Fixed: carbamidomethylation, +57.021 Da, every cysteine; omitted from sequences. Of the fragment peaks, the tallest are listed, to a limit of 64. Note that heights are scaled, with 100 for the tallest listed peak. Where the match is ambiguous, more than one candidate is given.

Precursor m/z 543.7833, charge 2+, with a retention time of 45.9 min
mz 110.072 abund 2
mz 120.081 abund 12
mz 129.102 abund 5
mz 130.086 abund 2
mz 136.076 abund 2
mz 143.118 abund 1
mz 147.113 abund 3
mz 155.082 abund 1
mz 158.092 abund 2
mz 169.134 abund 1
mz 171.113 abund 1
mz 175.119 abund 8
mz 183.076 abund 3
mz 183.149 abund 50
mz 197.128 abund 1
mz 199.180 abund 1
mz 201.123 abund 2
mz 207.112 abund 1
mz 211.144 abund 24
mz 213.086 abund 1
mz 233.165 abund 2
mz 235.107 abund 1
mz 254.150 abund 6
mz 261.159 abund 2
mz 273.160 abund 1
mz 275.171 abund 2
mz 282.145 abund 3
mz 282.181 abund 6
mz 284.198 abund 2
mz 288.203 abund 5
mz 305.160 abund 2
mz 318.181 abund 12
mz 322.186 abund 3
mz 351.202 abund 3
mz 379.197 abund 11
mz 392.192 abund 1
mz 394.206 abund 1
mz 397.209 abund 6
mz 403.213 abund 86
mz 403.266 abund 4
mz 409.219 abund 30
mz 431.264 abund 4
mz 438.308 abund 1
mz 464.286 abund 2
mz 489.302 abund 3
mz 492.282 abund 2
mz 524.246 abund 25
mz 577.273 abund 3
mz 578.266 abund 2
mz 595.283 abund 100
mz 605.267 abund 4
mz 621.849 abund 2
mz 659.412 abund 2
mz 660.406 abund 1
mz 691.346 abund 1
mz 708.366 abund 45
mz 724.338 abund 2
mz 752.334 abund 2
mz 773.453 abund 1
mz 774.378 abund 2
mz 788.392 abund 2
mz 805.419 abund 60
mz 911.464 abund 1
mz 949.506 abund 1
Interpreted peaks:
y1 +R	175.119
y2 +F	322.186
y3 +S	409.219
y4 +D	524.246
y5 +A	595.283
y6 +L	708.366
y7 +P	805.419
y7++	403.213
b2 +[Gln->pyro-Glu]-QA	183.076
b3 +V	282.145
b4 +P	379.197
b5 +L	492.282
y1-NH3	158.092
y2-NH3	305.160
y3-NH3	392.192
y5-H2O	577.273
y6-NH3	691.346
y7-NH3	788.392
y7-H2O++	394.206
a2	155.082
a3	254.150
a4	351.202
a5	464.286
int(AV-CO)	143.118
int(VP-CO)	169.134
int(AV)	171.113
int(PL-CO)	183.149
int(VP)	197.128
int(SF-CO)	207.112
int(PL)	211.144
int(SF)	235.107
int(PLA)	282.181
int(PLAD)	397.209
imm F	120.081
Candidates:
1. [Gln->pyro-Glu]-QAVPLADSFR	0.99
Formula: C49H75N13O15; Source protein: DNA repair nuclease/redox regulator APEX1 (APEX1, P27695); Location: 245-254; Species: Homo sapiens; Neutral mass: 1085.552 Da

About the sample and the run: Source species: Homo sapiens. For these spectra the fragmentation method was HCD.